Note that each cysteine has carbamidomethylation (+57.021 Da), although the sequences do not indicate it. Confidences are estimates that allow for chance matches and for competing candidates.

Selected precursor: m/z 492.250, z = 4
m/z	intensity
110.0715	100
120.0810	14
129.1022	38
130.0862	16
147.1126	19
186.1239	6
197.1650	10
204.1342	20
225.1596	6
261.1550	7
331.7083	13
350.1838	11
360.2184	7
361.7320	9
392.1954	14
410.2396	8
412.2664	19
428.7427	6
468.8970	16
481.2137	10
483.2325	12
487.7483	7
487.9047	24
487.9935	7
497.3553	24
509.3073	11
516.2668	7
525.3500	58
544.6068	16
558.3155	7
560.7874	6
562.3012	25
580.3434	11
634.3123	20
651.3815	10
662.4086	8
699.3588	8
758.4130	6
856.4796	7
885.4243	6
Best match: RALALHGTCTGEHGIGMGK 99%
Modified residues: only the fixed ones
Molecular formula: C81H136N28O25S2
Theoretical neutral mass: 1964.9673 Da
Share of listed intensity explained: 79%
Backbone bonds with an ion: 12 of 18
Source protein: Probable D-lactate dehydrogenase, mitochondrial (LDHD, Q86WU2)
Position in protein: 454-472
Protein's organism: Homo sapiens
Identified fragments:
110.0715	100	immonium H
120.0810	14	unknown
129.1022	38	y_1-H2O
130.0862	16	y_1-NH3
147.1126	19	y_1
186.1239	6	y_2-H2O
197.1650	10	unknown
204.1342	20	y_2
225.1596	6	unknown
261.1550	7	unknown
331.7083	13	b_6 2+
350.1838	11	y_7 2+
360.2184	7	b_7 2+
361.7320	9	unknown
392.1954	14	y_4
410.2396	8	unknown
412.2664	19	b_4
428.7427	6	unknown
468.8970	16	b_13 3+
481.2137	10	y_14 3+
483.2325	12	unknown
487.7483	7	prec-H2O 4+
487.9047	24	b_14 3+
487.9935	7	prec-NH3 4+
497.3553	24	a_5
509.3073	11	unknown
516.2668	7	unknown
525.3500	58	b_5
544.6068	16	b_16 3+
558.3155	7	unknown
560.7874	6	b_11-H2O 2+
562.3012	25	y_6
580.3434	11	unknown
634.3123	20	b_12 2+
651.3815	10	unknown
662.4086	8	b_6
699.3588	8	y_7
758.4130	6	unknown
856.4796	7	unknown
885.4243	6	y_9

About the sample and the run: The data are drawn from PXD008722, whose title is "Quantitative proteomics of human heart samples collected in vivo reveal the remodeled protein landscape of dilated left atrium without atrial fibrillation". Origin (species): Homo sapiens. The proteins had been digested by trypsin. Instrument used: Q Exactive. Fragmentation used: HCD.